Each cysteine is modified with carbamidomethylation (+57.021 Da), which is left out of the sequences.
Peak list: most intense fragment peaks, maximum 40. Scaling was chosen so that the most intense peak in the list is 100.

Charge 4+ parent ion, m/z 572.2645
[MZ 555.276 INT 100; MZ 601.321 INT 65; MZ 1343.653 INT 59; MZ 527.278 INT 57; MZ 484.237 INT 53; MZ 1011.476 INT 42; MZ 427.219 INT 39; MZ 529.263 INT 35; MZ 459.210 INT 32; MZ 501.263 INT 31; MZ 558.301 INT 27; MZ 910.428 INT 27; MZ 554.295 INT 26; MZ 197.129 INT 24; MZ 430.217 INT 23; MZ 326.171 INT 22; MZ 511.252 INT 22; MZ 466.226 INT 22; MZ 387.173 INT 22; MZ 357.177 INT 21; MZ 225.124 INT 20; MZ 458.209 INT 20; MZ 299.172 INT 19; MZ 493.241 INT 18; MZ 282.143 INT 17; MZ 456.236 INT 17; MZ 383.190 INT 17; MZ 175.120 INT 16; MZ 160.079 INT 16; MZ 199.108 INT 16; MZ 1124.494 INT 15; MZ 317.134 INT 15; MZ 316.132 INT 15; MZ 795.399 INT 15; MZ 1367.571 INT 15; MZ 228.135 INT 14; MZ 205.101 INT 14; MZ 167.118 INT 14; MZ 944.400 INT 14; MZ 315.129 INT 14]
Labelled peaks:
- y1, 175.120
- y5, 558.301
- b10, 1124.494
- b13, 1367.571
Candidates, best first:
* CGSHLGHVFEGEGYPTPTGQR [60%]

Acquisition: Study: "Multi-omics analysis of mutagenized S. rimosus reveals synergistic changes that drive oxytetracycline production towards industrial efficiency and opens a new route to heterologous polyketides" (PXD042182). Origin (species): Streptomyces rimosus subsp. rimosus. Experimental condition: material: cells. The protein sample was treated with trypsin for digestion. Data acquired on Q Exactive HF. These are deconvoluted peaks, so an ion of higher charge, the precursor included, can appear at its 1+ m/z.